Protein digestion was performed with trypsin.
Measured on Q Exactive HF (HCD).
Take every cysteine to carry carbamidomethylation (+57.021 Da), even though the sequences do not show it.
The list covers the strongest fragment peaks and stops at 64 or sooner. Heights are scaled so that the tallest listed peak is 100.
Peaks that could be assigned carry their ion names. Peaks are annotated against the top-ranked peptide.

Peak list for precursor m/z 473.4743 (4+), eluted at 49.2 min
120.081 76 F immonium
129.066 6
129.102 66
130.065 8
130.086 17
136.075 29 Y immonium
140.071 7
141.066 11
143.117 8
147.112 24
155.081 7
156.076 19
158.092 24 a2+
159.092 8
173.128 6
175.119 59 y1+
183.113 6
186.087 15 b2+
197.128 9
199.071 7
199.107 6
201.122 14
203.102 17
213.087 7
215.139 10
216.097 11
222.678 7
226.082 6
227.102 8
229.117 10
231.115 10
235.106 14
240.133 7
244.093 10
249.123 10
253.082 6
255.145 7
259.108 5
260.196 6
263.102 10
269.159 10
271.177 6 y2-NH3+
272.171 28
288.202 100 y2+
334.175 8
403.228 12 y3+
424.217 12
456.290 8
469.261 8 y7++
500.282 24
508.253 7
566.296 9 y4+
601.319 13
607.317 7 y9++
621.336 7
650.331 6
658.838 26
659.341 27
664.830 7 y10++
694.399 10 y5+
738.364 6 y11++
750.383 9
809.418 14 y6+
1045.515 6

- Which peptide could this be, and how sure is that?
  NATEFDFEKDKYDIR [0.99]

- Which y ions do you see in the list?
  y1, y2, y3, y4, y5, y6, y7, y9, y10 and y11.

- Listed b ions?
  b2.

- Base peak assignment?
  The ion observed at m/z 288.202 is y2+. It represents the last 2 residues (IR), charge 1+.

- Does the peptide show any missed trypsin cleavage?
  2, on the C-terminal side of K9 and K11.